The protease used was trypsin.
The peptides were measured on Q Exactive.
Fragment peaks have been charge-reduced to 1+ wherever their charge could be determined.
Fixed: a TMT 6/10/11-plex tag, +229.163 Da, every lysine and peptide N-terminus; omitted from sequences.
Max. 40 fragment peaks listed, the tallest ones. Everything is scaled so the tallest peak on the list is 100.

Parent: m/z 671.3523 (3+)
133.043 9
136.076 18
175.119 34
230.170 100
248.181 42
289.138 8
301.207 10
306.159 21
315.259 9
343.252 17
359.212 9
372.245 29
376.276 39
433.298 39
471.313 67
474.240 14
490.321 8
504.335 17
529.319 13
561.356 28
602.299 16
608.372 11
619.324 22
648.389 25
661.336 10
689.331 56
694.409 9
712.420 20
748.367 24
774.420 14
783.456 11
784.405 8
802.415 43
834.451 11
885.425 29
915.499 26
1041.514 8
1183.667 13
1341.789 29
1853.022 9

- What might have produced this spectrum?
  #1 AAVPSGASTGVHEALEMR (confident, 99%)

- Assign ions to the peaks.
  230.17 is cleaved tag; 471.31 is b3; 175.12 is y1; 885.43 is y7; 372.25 is b2; 748.37 is y6; 619.32 is y5; 306.16 is y2; 712.42 is b6; 602.30 is y5-NH3; 783.46 is b7; 301.21 is b1; 694.41 is b6-H2O; 1041.51 is y9